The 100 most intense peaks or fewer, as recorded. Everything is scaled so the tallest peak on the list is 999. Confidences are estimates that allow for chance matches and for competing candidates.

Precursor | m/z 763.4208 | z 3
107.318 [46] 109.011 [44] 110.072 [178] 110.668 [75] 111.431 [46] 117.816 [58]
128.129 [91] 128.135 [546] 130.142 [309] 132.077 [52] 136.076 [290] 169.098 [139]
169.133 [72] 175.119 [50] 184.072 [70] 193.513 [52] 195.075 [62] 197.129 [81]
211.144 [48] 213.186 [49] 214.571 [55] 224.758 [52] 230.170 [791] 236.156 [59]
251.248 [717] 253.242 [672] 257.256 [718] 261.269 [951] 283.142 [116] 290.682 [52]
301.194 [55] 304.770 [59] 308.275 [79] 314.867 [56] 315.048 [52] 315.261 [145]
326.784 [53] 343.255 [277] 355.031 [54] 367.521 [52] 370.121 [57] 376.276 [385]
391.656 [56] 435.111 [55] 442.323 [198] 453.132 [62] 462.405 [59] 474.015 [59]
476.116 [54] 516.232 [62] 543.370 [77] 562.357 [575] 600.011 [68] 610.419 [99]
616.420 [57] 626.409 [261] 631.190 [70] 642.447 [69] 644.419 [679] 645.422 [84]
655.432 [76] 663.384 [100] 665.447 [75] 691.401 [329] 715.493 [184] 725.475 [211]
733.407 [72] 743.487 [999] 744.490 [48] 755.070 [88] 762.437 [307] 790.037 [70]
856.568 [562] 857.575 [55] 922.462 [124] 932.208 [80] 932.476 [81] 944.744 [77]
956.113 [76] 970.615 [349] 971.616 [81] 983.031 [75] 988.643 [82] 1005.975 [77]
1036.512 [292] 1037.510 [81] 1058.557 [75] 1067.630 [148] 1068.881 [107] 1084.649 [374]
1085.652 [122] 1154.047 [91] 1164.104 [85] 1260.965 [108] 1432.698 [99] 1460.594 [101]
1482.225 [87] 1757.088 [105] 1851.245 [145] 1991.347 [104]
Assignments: y1 +K(tmt) = 376.276, y2 +W = 562.357, y3 +E = 691.401, y5 +C(cam)A = 922.462, y6 +N = 1036.512, y10 = 1432.698, b1 +(tmt)-I = 343.255, b2 +V = 442.323, b3 +T = 543.370, b4 +T = 644.419, b5 +V = 743.487, b6 +L = 856.568, b7 +N = 970.615, b8 +N = 1084.649, b4-18 = 626.409, b5-18 = 725.475, b8-17 = 1067.630, a1 = 315.261, a4 = 616.420, a5 = 715.493, int(PA) = 169.098, int(NPA) = 283.142, cleaved tag = 230.170, reporter ion = 128.129, reporter ion = 128.135, reporter ion = 130.142, b4 13C = 645.422, b5 13C = 744.490, b6 13C = 857.575, b7 13C = 971.616, y6 13C = 1037.510, b8 13C = 1085.652
Interpretation: (tmt)-IVTTVLNNPANC(cam)AEWK(tmt) (0.99)
Calculated mass: 2287.2400 Da
Precursor mass error: +0.2 ppm
Protein: aspartate transaminase (MGAL_10B042773, A0A8B6GLQ5)
Taxon: Mytilus galloprovincialis
Order taken from the database: P9-A10, C12-A13

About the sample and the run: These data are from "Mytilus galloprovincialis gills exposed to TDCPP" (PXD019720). The sample was obtained from Mytilus galloprovincialis. Proteins were subjected to digestion with trypsin. The instrument in this experiment was LTQ Orbitrap Elite.